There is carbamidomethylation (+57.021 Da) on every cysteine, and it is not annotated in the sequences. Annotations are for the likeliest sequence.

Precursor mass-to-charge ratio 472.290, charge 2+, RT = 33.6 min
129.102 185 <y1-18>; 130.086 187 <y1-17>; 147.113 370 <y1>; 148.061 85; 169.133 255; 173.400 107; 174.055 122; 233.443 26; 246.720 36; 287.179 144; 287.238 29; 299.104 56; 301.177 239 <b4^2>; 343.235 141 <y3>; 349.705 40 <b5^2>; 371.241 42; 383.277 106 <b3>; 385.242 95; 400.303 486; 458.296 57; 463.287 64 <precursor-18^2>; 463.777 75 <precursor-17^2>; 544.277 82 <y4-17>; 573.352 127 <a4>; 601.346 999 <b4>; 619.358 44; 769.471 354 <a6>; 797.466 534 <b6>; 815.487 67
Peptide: RLLW(diox)PVK
Estimated probability: 0.90
Competing matches: -
Modified residues: dioxidation on W4
Calculated mass: 942.5651 Da
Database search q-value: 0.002
Protein: Catalase-peroxidase (katG, A0A0D8FQQ1)
Position in protein: 135-141
Organism: Ferrimicrobium acidiphilum

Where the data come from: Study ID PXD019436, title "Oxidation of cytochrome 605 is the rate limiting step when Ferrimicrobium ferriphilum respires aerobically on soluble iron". The biological material was derived from Ferrimicrobium acidiphilum DSM 19497. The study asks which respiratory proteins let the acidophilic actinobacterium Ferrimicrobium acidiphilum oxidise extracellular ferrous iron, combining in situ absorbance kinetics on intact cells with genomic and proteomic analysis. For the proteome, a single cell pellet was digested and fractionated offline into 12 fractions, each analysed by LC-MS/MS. The sample: run type: fraction series; strain: DSM 19497; material: cells; fraction: basic reverse phase fraction 02. Protease for the digest: trypsin. Tandem mass spectra were obtained on Orbitrap Fusion by means of HCD fragmentation.